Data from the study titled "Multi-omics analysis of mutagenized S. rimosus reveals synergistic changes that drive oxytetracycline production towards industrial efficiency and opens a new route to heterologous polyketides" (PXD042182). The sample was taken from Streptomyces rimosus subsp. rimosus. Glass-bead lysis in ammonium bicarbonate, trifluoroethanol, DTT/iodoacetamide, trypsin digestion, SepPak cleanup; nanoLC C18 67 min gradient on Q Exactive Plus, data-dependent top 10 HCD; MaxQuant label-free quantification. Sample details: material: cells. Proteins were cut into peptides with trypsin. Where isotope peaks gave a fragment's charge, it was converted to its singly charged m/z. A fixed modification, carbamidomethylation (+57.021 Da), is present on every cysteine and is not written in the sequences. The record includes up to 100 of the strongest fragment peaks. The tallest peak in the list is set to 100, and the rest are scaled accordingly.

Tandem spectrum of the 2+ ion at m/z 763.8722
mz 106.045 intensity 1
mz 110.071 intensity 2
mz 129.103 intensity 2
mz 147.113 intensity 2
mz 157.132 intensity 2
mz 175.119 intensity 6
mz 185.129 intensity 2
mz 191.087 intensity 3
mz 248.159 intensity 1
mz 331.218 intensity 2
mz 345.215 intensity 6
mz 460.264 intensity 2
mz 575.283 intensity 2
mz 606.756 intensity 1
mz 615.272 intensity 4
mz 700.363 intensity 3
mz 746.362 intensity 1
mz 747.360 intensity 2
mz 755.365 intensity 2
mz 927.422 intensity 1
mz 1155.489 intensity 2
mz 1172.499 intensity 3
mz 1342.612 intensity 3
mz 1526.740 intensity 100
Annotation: a2 at 157.13, y1 at 175.12, b2 at 185.13, y2 at 331.22, y3 at 460.26, y4 at 575.28, y11-NH3++ at 606.76, y11++ at 615.27, precursor-NH3++ at 755.37, y10-NH3 at 1155.49, y10 at 1172.50, y12 at 1342.61, precursor at 1526.74
Peptide: ALLGPACGPDDERR, very strong, 99%
Monoisotopic mass: 1525.7307 Da
Precursor mass error: -0.6 ppm
Protein match: Exonuclease V subunit alpha (SRIMR7_33185, A0ABY3ZA34)
Position in protein: 259-272
Precursor neutral mass: 1525.730 Da
Order taken from the database: A1-L2, P5-D10